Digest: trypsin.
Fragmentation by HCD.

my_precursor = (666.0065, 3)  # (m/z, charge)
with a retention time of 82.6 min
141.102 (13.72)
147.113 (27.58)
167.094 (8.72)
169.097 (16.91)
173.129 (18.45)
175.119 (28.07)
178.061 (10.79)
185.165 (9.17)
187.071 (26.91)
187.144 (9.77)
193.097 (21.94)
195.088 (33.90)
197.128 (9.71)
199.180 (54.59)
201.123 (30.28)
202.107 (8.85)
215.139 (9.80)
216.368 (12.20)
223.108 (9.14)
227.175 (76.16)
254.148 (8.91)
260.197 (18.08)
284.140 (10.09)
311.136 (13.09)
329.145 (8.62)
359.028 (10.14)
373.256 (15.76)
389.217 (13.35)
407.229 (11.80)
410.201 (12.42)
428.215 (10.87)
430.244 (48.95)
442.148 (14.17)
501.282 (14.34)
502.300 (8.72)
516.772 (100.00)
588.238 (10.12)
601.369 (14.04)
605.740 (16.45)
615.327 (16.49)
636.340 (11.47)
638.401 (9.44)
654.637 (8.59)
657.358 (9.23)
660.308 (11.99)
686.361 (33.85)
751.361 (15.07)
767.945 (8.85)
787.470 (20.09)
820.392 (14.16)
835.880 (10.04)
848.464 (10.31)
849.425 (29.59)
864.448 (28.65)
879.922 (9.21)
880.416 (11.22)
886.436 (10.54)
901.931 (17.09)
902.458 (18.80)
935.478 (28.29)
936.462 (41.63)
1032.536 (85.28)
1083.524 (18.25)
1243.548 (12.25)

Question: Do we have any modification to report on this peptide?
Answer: Yes, this peptide carries carbamidomethylation on C9.

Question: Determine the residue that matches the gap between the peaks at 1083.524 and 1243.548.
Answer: Difference 160.024, in line with cysteine (C) with carbamidomethylation (residue mass 160.031).

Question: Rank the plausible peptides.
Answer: LLVPSGSVC[+57.0215]FSYANAPWK
Estimated confidence: almost certain
Alternative assignments: n/a

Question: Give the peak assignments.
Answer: 147.113 is y1, 430.244 is y3, 501.282 is y4, 615.327 is y5, 686.361 is y6, 849.425 is y7, 936.462 is y8, 1083.524 is y9, 1243.548 is y10, 835.880 is y15++, 227.175 is b2, 199.180 is a2, 329.145 is int(PSGS), 428.215 is int(PSGSV)

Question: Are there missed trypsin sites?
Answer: There are none.

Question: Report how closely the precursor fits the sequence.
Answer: That is an error of +2.6 ppm, since the calculated m/z is 666.0047.

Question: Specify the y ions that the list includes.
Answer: y1, y3, y4, y5, y6, y7, y8, y9, y10 and y15.

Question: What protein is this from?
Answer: Myosin XVB (Myo15b, I7HPW8), residues 2234 to 2251.